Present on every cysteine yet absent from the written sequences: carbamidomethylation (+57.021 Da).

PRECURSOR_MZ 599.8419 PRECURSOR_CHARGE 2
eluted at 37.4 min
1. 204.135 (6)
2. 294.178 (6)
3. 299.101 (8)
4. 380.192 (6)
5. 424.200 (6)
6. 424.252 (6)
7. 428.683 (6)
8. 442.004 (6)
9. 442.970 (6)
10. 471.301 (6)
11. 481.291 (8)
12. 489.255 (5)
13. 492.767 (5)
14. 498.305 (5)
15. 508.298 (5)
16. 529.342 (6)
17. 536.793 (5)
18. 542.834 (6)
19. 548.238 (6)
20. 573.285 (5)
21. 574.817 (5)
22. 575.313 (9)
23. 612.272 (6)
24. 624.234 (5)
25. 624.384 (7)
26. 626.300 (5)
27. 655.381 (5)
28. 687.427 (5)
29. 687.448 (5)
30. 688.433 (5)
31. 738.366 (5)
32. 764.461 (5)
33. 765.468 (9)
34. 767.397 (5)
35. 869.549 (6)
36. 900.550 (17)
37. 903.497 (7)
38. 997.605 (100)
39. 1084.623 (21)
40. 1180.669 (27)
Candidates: {"NSPGGVINLISK": "about even", "NSPGGVINLLSK": "about even"}
I/L variants: identical fragment masses.
Neutral mass: 1197.669 Da
Interpreted peaks (best match): 687.448 = y_6, 900.550 = y_9, 997.605 = y_10, 1084.623 = y_11

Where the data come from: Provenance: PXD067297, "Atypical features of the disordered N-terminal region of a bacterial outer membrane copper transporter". Species: Caulobacter vibrioides NA1000. enzyme=trypsin. Instrument: timsTOF Pro.